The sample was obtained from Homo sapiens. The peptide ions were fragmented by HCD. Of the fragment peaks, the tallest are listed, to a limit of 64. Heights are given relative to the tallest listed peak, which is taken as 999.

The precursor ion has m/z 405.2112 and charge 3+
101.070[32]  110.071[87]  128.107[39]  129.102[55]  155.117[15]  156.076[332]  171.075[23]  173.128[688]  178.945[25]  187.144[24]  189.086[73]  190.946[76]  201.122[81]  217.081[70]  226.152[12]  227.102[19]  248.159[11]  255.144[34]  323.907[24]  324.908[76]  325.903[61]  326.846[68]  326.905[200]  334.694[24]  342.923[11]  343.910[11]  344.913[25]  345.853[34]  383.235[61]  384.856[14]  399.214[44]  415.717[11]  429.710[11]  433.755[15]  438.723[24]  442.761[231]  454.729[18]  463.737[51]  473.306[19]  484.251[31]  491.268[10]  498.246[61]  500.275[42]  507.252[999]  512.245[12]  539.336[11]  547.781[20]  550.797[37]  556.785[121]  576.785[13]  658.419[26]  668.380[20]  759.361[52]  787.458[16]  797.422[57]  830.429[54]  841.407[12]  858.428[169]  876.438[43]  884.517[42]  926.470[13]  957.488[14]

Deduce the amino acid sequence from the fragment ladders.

Since the precursor at m/z 405.2112 has charge 3+, its neutral mass is 1212.612 Da.

y series, read from the C-terminus, beginning at water plus a proton (19.018):
y1 156.076: +137.058 = H
y2 255.144: +99.068 = V
y3 383.235: +128.091 = K
y4 539.336: +156.101 = R
y5 668.380: +129.044 = E
y6 797.422: +129.042 = E
y7 926.470: +129.048 = E
Step from the final y ion to the whole peptide (MH+): 287.15 = a gap (could be M + R, in either order)

So far the sequence reads {287.15}EEERKVH, with masses in place of the unread parts.

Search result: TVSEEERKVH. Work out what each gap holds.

287.15 Da is TVS, whose residues add up to 287.148.
The whole peptide comes to 1212.610 Da, against 1212.612 measured.

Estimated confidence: 99%
Fragment annotation: y8^2 = 507.25 | a2 = 173.13 | y1 = 156.08 | y9^2 = 556.79 | Imm-H = 110.07 | b2 = 201.12 | int(SE-28) = 189.09 | int(SE) = 217.08 | y3 = 383.24 | y8-18^2 = 498.25 | y6 = 797.42 | y7^2 = 463.74 | y6^2 = 399.21 | y2 = 255.14 | y5^2 = 334.69 | y9-18^2 = 547.78 | y5 = 668.38 | y7-18^2 = 454.73 | y7 = 926.47 | y4 = 539.34